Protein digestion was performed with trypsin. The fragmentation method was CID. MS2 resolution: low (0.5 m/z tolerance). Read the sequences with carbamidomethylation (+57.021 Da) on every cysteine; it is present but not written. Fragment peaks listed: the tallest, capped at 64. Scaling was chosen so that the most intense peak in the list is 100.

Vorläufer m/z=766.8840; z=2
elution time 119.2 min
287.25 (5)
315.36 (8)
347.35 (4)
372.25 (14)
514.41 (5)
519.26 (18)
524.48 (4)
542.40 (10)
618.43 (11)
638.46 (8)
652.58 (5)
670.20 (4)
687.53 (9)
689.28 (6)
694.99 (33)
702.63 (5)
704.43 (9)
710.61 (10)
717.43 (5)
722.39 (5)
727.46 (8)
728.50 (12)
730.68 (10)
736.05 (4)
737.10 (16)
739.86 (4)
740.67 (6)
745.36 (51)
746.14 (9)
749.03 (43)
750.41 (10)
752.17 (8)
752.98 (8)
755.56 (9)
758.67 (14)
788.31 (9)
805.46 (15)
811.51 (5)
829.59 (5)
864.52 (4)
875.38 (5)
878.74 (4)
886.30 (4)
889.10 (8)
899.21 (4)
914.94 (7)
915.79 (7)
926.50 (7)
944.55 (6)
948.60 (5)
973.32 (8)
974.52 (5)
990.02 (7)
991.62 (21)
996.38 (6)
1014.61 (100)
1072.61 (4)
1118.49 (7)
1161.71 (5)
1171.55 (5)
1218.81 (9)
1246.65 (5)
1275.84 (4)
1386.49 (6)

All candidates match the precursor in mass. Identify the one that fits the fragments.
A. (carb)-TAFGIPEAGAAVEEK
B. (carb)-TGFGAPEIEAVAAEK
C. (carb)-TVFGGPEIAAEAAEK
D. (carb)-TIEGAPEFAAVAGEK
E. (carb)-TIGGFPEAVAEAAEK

Choose E, (carb)-TIGGFPEAVAEAAEK.

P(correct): 90%
Fragment assignments: 347.35 (y3), 618.43 (y6), 788.31 (y8), 1014.61 (y10), 1161.71 (y11), 1218.81 (y12), 1275.84 (y13), 638.46 (y13++), 694.99 (y14++), 315.36 (b3), 372.25 (b4), 519.26 (b5), 745.36 (b7), 727.46 (b7-H2O), 287.25 (a3)